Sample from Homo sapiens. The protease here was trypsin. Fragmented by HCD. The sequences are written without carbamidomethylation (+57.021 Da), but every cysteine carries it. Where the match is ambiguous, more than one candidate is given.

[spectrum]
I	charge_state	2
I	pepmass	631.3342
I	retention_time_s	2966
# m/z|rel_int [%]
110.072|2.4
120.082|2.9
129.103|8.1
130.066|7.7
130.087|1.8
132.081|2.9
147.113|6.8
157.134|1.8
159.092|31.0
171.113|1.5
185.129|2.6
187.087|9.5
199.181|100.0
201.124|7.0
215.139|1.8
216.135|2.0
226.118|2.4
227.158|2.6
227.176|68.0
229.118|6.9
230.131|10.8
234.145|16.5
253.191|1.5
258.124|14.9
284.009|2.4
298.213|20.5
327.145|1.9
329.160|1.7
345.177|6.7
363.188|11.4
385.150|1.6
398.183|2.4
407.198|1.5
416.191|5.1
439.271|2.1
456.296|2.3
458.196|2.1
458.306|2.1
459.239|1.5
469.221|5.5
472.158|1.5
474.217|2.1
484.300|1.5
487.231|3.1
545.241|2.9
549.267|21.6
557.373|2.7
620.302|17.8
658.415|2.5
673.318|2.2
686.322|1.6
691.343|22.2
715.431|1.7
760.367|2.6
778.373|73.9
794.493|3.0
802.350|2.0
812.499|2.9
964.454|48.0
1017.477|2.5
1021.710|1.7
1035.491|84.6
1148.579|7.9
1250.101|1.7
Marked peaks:
* 147.113 = y1
* 234.145 = y2
* 363.188 = y3
* 549.267 = y4
* 620.302 = y5
* 691.343 = y6
* 778.373 = y7
* 964.454 = y8
* 1035.491 = y9
* 1148.579 = y10
* 227.176 = b2
* 298.213 = b3
* 129.103 = y1-H2O
* 130.087 = y1-NH3
* 216.135 = y2-H2O
* 345.177 = y3-H2O
* 760.367 = y7-H2O
* 474.217 = y8-NH3++
* 1017.477 = y9-H2O
* 199.181 = a2
* 157.134 = internal LA-CO
* 185.129 = internal LA
* 230.131 = internal AW-CO
* 258.124 = internal AW
* 329.160 = internal AAW
* 416.191 = internal AWSA
* 159.092 = immonium W
Possible sequences:
- LLAWSAAWESK	confident
Modifications: none
Formula: C60H88N14O16
Calculated monoisotopic mass: 1260.6503 Da
Error: +2.8 ppm
Organism: Homo sapiens
Precursor neutral mass: 1260.654 Da
Order taken from the database: none